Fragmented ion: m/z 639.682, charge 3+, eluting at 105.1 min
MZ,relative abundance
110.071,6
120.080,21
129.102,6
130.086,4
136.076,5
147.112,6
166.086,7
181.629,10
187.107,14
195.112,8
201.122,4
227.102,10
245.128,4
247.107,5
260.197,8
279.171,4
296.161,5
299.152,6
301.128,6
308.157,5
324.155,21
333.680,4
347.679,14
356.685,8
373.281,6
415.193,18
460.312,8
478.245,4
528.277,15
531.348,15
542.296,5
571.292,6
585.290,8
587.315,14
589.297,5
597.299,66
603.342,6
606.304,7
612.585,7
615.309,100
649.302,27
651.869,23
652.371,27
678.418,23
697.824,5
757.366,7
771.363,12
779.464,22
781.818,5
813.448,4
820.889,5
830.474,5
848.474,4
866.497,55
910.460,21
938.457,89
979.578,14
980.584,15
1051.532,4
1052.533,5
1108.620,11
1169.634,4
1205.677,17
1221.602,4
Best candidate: REEISPPEISTFASLLK [firm, 99%]
Mods: none | Molecular formula: C86H141N21O28 | Explained intensity: 79% | Backbone bonds with an ion: 14 of 16 | Observed mass: 1916.024 Da
Fragment annotation: 120.080 [Imm-F]; 129.102 [y1-H2O+]; 130.086 [y1-NH3+]; 147.112 [y1+]; 195.112 [internal PP]; 201.122 [internal IS]; 227.102 [internal PE]; 260.197 [y2+]; 299.152 [b5-H2O++]; 308.157 [b5++]; 324.155 [internal PPE]; 347.679 [b6-H2O++]; 356.685 [b6++]; 373.281 [y3+]; 415.193 [b3+]; 460.312 [y4+]; 528.277 [b4+]; 531.348 [y5+]; 587.315 [a5+]; 597.299 [b5-H2O+]; 603.342 [y11++]; 615.309 [b5+]; 651.869 [y12++]; 652.371 [y12++ iso1]; 678.418 [y6+]; 779.464 [y7+]; 866.497 [y8+]; 910.460 [a8+]; 938.457 [b8+]; 979.578 [y9+]; 980.584 [y9+ iso1]; 1051.532 [b9+]; 1052.533 [b9+ iso1]; 1108.620 [y10+]; 1205.677 [y11+]; 1221.602 [b11-H2O+]

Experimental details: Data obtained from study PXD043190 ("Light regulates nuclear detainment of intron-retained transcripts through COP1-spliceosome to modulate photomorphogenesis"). This sample is of Arabidopsis thaliana origin. Recorded for this sample: genotype: DCS3 overexpression (HA tag); treatment: immunoprecipitation bait DCS3 (HA tag). The proteins had been digested by trypsin. The peptide ions were fragmented by HCD; the mass spectrometer was Orbitrap Fusion.